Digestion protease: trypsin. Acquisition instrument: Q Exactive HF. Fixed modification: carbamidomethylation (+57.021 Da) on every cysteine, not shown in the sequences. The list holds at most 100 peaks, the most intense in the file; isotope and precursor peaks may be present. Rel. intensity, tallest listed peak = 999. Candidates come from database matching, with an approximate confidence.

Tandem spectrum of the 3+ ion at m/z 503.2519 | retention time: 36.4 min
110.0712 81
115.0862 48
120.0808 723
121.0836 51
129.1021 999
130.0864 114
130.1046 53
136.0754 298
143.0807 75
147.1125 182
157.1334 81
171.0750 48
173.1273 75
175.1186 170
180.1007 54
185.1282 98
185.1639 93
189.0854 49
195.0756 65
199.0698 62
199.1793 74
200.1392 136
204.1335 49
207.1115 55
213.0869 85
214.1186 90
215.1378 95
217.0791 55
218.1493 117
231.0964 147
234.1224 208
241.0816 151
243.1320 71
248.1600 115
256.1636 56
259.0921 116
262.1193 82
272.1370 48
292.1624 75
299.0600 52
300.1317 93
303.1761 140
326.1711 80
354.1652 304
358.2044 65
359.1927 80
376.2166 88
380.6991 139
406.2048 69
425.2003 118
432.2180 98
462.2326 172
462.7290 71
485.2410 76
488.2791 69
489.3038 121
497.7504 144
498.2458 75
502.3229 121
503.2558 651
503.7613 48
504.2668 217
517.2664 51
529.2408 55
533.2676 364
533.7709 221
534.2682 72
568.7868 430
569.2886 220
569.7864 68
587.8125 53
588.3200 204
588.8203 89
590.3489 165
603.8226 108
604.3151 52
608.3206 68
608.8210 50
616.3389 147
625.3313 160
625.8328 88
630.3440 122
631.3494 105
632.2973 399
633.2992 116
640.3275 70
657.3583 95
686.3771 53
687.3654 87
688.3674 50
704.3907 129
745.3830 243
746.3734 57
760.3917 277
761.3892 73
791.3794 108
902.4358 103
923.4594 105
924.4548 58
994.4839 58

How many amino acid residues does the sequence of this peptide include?
14 amino acid residues.

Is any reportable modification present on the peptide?
No, none.

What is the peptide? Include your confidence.
- EELAAAYKEAEAGR [firm]

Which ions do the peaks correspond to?
136.0754 = immonium Y | 175.1186 = y1 | 214.1186 = internal AAA | 231.0964 = a2 | 241.0816 = b2-H2O | 256.1636 = internal LAA | 259.0921 = b2 | 303.1761 = y3 | 354.1652 = b3-H2O | 380.6991 = y7++ | 425.2003 = b4-H2O | 432.2180 = y4 | 462.2326 = y8++ | 485.2410 = y5-H2O | 497.7504 = y9++ | 533.2676 = y10++ | 533.7709 = y10++ isotope | 534.2682 = y10++ 2nd isotope | 568.7868 = y11++ | 569.2886 = y11++ isotope | 569.7864 = y11++ 2nd isotope | 625.3313 = y12++ | 625.8328 = y12++ isotope | 632.2973 = y6 | 633.2992 = y6 isotope | 760.3917 = y7 | 761.3892 = y7 isotope | 923.4594 = y8 | 924.4548 = y8 isotope | 994.4839 = y9
Probable co-eluting peptide: AKLETNFNTLQTK, 3+, precursor 503.28. Ions: 147.1125 = y1 | 200.1392 = b2 | 248.1600 = y2 | 376.2166 = y3 | 489.3038 = y4 | 590.3489 = y5 | 657.3583 = b6 | 704.3907 = y6